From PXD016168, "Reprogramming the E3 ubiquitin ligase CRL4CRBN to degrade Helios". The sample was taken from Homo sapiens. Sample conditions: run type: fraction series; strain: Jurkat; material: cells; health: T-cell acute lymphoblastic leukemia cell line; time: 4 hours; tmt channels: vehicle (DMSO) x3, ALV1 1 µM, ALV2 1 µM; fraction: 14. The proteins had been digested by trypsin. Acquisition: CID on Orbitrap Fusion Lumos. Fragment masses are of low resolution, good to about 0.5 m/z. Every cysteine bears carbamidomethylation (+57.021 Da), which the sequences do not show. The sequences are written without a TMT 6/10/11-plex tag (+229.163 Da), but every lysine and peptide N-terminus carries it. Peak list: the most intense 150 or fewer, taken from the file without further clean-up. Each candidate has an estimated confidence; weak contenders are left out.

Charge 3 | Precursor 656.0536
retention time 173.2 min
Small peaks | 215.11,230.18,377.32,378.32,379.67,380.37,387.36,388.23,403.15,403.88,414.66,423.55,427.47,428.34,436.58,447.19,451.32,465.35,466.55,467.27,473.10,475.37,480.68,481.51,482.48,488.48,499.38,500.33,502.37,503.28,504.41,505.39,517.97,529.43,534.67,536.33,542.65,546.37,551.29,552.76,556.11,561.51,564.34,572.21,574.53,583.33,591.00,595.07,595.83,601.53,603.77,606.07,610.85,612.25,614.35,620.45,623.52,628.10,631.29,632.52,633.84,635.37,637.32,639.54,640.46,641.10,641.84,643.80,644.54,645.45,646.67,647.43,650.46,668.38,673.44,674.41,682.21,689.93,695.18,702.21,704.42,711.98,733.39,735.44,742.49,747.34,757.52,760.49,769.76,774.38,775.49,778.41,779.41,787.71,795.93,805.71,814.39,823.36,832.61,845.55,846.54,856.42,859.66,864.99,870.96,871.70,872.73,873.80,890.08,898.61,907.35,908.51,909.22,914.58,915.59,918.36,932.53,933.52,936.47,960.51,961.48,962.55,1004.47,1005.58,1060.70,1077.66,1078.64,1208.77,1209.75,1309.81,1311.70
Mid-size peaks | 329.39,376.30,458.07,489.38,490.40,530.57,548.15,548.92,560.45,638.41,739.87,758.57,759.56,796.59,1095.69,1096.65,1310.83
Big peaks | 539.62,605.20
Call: VNMVTASYITPALK (confident)
Modified residues: only the fixed ones
Molecular formula: C84[13C]8H154N18[15N]2O24S
Calculated mass: 1965.1375 Da
Error: +0.8 ppm
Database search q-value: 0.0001
Organism: Homo sapiens
Neutral mass: 1965.139 Da
Stretches of unproven order: V1-V4, T5-A6
Annotated peaks: y1 +K (376.30); y2 +L (489.38); y3 +A (560.45); y5 +TP (758.57); y6 +I (871.70); b4 (673.44); b6 +TA (845.55); b7 +S (932.53); b8 +Y (1095.69); b8^2 (548.15); b9 +I (1208.77); b9^2 (605.20); b10 +T (1309.81); b12^2 +PA (739.87); y10-H2O^2 (638.41); b7-H2O (914.58); b7-H2O^2 (458.07); b8-H2O (1077.66); b8-H2O^2 (539.62); a3 (546.37); b1 or y4^2 (329.39); y1+i (377.32); y2+i (490.40); b4+i (674.41); y5+i (759.56)